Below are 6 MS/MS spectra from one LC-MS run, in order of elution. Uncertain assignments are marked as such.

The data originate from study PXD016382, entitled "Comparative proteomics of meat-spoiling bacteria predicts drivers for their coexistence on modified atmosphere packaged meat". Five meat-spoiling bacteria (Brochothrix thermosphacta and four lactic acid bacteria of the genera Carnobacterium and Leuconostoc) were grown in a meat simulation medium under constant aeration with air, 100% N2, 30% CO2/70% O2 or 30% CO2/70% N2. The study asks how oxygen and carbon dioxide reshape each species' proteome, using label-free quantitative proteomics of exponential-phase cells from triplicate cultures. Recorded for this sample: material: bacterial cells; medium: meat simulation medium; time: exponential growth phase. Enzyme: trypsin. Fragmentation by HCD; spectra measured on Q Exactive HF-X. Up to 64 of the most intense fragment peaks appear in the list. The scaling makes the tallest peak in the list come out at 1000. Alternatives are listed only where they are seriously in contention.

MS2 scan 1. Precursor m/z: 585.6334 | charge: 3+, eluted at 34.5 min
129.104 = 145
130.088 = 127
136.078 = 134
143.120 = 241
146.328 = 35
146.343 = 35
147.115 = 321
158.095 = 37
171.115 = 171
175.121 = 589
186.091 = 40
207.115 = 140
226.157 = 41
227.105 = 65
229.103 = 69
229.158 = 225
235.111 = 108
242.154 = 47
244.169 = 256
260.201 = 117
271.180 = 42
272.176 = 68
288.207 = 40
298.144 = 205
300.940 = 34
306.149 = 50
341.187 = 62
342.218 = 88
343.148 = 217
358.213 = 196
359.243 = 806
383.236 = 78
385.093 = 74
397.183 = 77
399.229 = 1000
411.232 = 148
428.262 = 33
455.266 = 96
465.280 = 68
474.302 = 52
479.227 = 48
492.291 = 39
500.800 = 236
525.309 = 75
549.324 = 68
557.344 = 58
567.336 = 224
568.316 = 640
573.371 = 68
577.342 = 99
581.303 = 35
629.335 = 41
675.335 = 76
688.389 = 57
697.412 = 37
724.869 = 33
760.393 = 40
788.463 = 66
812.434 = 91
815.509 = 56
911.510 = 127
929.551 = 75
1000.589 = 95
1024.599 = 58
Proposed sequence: AYAVC[+57.0215]ATETVGEAQKR via the M+1 peak
Chance of being right: 0.45
Ions assigned: 175.121 (y1 +R), 688.389 (y6), 675.335 (y12^2), 724.869 (y13^2 +V), 760.393 (y14^2 +A), 235.111 (b2 +AY), 306.149 (b3 +A), 158.095 (y1-NH3), 207.115 (a2), 136.078 (imm. Y)

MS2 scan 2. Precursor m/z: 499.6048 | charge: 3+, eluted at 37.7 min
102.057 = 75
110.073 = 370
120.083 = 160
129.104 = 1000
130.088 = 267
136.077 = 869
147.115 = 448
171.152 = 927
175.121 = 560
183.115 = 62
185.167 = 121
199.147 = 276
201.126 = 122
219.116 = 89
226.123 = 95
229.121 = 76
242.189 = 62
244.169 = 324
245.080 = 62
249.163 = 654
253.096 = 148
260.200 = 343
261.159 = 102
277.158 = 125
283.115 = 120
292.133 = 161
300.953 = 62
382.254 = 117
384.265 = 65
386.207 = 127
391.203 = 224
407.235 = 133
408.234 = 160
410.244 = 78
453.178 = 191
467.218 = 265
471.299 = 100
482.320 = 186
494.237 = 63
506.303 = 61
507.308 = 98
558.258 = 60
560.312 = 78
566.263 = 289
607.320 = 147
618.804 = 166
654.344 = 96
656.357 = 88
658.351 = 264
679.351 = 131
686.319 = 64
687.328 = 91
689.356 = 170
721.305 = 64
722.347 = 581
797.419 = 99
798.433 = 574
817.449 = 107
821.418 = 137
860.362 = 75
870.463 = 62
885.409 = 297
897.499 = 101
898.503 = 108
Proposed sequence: HDAEILKEANDLK via the M+1 peak
Chance of being right: 0.99
Ions assigned: 147.115 (y1 +K), 260.200 (y2 +L), 560.312 (y5 +AND), 689.356 (y6 +E), 817.449 (y7 +K), 253.096 (b2 +HD), 453.178 (b4 +AE), 566.263 (b5 +I), 679.351 (b6 +L), 618.804 (b11^2), 129.104 (y1-H2O), 130.088 (y1-NH3), 242.189 (y2-H2O), 102.057 (imm. E), 110.073 (imm. H)

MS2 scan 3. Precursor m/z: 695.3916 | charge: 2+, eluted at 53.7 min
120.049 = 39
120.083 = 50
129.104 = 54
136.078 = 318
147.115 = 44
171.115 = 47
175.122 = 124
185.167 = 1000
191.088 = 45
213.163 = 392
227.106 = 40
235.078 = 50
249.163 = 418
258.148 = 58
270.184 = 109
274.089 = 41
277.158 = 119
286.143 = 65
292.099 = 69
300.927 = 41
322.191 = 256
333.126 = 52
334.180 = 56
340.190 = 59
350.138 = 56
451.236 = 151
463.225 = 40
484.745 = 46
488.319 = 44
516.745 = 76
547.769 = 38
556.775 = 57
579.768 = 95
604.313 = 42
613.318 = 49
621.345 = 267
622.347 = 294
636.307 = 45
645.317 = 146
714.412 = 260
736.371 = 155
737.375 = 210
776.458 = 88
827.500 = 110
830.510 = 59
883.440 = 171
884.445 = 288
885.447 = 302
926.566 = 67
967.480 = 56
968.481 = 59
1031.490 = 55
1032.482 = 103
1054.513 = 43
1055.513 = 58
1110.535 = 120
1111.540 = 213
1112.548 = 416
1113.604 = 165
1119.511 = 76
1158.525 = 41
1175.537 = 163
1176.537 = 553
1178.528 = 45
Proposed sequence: LYGEVLPEIVEK via the M+1 peak
Chance of being right: 0.85
Ions assigned: 147.115 (y1 +K), 488.319 (y4 +IVE), 714.412 (y6 +PE), 827.500 (y7 +L), 926.566 (y8 +V), 277.158 (b2 +LY), 334.180 (b3 +G), 463.225 (b4 +E), 129.104 (y1-H2O), 258.148 (y2-H2O), 249.163 (a2), 286.143 (internal GEV), 340.190 (internal LPE), 350.138 (internal YGE), 136.078 (imm. Y)

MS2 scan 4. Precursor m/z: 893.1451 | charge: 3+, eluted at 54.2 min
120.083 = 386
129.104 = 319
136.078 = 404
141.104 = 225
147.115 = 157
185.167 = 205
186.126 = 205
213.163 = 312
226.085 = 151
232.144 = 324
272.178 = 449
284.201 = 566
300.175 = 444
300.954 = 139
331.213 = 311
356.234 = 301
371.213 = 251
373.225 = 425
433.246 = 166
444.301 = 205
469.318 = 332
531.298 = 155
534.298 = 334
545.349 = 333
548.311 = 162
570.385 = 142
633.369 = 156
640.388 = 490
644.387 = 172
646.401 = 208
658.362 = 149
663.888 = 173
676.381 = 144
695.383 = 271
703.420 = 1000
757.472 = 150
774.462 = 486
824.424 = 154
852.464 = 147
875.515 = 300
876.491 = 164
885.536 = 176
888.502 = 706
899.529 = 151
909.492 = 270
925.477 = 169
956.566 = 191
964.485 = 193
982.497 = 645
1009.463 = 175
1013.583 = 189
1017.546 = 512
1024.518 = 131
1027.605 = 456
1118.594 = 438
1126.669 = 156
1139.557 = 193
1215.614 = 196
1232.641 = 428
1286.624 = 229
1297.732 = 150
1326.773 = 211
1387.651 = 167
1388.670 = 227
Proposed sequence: GKAVITSLENLGNFNTENAGTTIVRG via the M+1 peak
Chance of being right: 0.80
Runners-up: GKAVITSLENLGN[+0.9840]FNTENAGTTIVRG (0.10); GKAVITSLENLGNFN[+0.9840]TENAGTTIVRG (0.05)
The extra dalton could be deamidation or an isotope peak.
Ions assigned, assuming the first: 232.144 (y2 +RG), 331.213 (y3 +V), 444.301 (y4 +I), 545.349 (y5 +T), 646.401 (y6 +T), 703.420 (y7 +G), 774.462 (y8 +A), 888.502 (y9 +N), 1017.546 (y10 +E), 1118.594 (y11 +T), 1232.641 (y12 +N), 186.126 (b2 +GK), 356.234 (b4 +AV), 469.318 (b5 +I), 899.529 (b9), 1013.583 (b10 +N), 1126.669 (b11 +L), 1297.732 (b13 +GN), 1215.614 (y12-NH3), 284.201 (internal AVI), 120.083 (imm. F)

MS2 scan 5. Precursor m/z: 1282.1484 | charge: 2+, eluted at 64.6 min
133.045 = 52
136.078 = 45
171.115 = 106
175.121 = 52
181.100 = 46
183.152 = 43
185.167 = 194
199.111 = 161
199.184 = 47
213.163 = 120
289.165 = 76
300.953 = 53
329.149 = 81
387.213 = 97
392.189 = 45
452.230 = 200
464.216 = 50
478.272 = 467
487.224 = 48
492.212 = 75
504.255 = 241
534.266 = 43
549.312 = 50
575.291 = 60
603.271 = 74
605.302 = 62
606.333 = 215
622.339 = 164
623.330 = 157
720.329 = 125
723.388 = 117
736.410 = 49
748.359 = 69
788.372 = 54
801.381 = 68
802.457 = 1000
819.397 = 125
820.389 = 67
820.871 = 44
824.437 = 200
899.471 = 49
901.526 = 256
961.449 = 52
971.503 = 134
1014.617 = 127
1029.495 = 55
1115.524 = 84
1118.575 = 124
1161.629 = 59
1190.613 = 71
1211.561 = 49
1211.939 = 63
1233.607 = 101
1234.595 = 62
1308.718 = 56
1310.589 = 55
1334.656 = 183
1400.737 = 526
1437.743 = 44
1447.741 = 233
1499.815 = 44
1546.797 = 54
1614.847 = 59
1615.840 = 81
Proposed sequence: LIC[+57.0215]ASNENNVLTDFFTTGIYNR via the M+1 peak
Chance of being right: 0.90
Ions assigned: 175.121 (y1 +R), 289.165 (y2 +N), 452.230 (y3 +Y), 622.339 (y5 +GI), 723.388 (y6 +T), 824.437 (y7 +T), 971.503 (y8 +F), 1118.575 (y9 +F), 1233.607 (y10 +D), 1334.656 (y11 +T), 1447.741 (y12 +L), 1546.797 (y13 +V), 387.213 (b3 +LIC[+57.0215]), 788.372 (b7), 1115.524 (b10 +NNV), 199.184 (a2), 133.045 (imm. C(cam)), 136.078 (imm. Y)

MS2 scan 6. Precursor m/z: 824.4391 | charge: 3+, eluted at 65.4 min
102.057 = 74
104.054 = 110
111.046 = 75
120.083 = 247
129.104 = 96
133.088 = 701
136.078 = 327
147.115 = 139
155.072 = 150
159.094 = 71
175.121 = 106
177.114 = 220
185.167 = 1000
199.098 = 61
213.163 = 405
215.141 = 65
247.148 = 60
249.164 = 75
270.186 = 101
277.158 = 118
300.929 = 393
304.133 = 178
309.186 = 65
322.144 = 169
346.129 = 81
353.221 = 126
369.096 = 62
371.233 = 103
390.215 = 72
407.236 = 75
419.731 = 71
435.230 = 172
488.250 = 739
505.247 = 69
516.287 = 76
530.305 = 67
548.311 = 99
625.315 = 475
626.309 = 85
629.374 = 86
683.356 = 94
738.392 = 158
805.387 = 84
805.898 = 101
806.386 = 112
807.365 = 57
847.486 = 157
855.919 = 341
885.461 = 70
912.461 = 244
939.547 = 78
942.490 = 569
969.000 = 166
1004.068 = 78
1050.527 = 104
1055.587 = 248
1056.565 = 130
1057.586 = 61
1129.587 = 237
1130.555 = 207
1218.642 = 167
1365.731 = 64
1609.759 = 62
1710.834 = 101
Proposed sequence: LVGTYLITEDFYLGFIHPSER via the M+1 peak
Chance of being right: 0.99
Ions assigned: 175.121 (y1 +R), 488.250 (y4 +PSE), 625.315 (y5 +H), 738.392 (y6 +I), 885.461 (y7 +F), 942.490 (y8 +G), 1055.587 (y9 +L), 1218.642 (y10 +Y), 1365.731 (y11 +F), 683.356 (y11^2), 1609.759 (y13 +ED), 805.387 (y13^2), 1710.834 (y14 +T), 855.919 (y14^2), 912.461 (y15^2 +I), 969.000 (y16^2 +L), 1050.527 (y17^2 +Y), 1129.587 (y19^2 +GT), 213.163 (b2 +LV), 270.186 (b3 +G), 371.233 (b4 +T), 353.221 (b4-H2O), 516.287 (b5-H2O), 629.374 (b6-H2O), 185.167 (a2), 215.141 (internal IT), 249.164 (internal YL-CO), 277.158 (internal YL), 304.133 (internal GTY-H2O), 322.144 (internal GTY), 346.129 (internal TED), 435.230 (internal GTYL), 102.057 (imm. E), 120.083 (imm. F), 136.078 (imm. Y)